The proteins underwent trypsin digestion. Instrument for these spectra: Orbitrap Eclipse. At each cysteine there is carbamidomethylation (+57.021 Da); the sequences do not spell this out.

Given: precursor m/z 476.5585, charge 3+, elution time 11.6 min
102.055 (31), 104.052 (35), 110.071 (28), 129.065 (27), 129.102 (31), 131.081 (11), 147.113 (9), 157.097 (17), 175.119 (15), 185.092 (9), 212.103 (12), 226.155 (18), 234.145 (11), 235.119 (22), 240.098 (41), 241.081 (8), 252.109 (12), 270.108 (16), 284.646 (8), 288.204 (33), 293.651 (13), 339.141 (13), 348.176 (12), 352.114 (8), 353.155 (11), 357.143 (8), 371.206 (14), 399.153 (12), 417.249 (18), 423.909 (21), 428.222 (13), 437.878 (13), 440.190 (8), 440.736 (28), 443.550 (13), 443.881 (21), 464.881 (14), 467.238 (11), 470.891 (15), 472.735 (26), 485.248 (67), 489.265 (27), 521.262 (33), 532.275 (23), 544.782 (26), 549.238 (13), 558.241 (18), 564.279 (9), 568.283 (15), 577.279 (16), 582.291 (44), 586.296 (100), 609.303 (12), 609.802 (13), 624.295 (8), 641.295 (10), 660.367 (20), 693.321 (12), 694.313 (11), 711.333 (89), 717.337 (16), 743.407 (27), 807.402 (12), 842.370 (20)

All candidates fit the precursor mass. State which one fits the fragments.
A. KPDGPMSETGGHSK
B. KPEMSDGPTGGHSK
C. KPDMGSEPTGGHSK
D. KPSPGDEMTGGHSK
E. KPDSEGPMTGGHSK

D, peptide KPSPGDEMTGGHSK. Number of matched b and y ions: 9 for A, 9 for B, 9 for C, 14 for D and 11 for E.

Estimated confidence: confident
Annotated peaks: 147.113 [y1], 234.145 [y2], 371.206 [y3], 428.222 [y4], 485.248 [y5], 586.296 [y6], 293.651 [y6++], 717.337 [y7], 558.241 [y11++], 226.155 [b2], 157.097 [b3++], 582.291 [b6], 711.333 [b7], 842.370 [b8], 129.102 [y1-H2O], 467.238 [y5-H2O], 568.283 [y6-H2O], 284.646 [y6-H2O++], 549.238 [y11-H2O++], 564.279 [b6-H2O], 693.321 [b7-H2O], 694.313 [b7-NH3], 185.092 [internal-PS], 252.109 [internal-GGH], 270.108 [internal-PGD], 339.141 [internal-GGHS], 353.155 [internal-TGGH], 357.143 [internal-SPGD], 399.153 [internal-PGDE], 102.055 [Imm-E], 104.052 [Imm-M], 110.071 [Imm-H]